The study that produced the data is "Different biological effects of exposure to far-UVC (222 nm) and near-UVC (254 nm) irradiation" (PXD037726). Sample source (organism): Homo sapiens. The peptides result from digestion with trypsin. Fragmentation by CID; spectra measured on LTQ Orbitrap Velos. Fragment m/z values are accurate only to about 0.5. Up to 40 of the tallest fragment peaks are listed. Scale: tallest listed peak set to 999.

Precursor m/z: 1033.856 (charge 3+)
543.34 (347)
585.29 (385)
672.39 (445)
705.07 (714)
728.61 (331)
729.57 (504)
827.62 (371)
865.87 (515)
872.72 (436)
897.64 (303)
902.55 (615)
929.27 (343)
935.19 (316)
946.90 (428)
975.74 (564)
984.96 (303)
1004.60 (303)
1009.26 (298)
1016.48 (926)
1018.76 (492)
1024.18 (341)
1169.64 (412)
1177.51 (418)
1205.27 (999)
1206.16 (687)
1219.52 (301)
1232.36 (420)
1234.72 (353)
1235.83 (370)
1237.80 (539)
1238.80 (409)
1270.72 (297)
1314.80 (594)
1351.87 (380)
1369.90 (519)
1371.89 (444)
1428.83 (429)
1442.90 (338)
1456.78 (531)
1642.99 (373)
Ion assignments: 543.34 -> y5, 672.39 -> y6, 1369.90 -> y13, 1456.78 -> y14, 1235.83 -> y24^2, 728.61 -> b7, 1169.64 -> b11, 1442.90 -> b14, 1642.99 -> b16, 865.87 -> b17^2, 1205.27 -> b24-18^2, 872.72 -> y17^2 or y8
First choice: YTLPPGVDPTQVSSSLSPEGTLTVEAPMPK isolated at M+1 0.45 / YTLPPGVDPTQ(deam)VSSSLSPEGTLTVEAPMPK 0.15
Measured neutral mass: 3098.546 Da (M+1 peak)